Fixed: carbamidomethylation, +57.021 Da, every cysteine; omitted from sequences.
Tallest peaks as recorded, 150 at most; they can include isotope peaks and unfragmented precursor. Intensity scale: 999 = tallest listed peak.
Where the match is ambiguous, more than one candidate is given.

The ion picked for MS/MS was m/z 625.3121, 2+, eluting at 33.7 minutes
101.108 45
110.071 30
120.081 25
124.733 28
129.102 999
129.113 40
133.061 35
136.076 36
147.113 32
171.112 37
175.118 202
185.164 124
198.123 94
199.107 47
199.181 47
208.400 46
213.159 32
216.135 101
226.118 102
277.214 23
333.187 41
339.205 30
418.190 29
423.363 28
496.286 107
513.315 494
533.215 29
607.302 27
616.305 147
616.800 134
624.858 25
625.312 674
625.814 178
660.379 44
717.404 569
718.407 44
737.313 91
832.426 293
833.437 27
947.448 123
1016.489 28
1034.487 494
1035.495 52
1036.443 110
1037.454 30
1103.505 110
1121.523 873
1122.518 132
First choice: KSSDDGFPQIR
Estimated confidence: 99%
Competing matches: -
Modified residues: none | Precursor error: -0.2 ppm | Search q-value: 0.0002 | Organism: Homo sapiens | Measured neutral mass: 1248.610 Da | Residues whose order the peaks leave open: P8-I10
Marked peaks: 1121.523 y10; 625.312 precursor^2+; 717.404 y6; 513.315 y4; 1034.487 y9; 832.426 y7; 175.118 y1; 625.814 precursor^2+ isotope; 616.305 precursor-18^2+; 1122.518 y10 isotope; 947.448 y8; 1103.505 y10-18; 496.286 y4-17; 226.118 internal PQ; 216.135 b2; 198.123 b2-18; 737.313 b7; 1035.495 y9 isotope; 199.107 b2-17; 101.108 a1; 718.407 y6 isotope; 660.379 y5; 129.113 imm R; 418.190 b4; 533.215 b5; 1016.489 y9-18; 120.081 imm F

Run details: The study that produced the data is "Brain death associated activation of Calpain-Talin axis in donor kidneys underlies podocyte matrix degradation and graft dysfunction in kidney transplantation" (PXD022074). The biological source of the sample is Homo sapiens. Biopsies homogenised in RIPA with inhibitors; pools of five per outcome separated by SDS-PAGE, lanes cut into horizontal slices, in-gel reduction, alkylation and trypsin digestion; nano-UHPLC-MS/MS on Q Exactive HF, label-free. Conditions of this sample: run type: fraction series; material: kidney cortex biopsy, pooled; fraction: gel slice 16. Protease: trypsin. Data were collected on Q Exactive HF.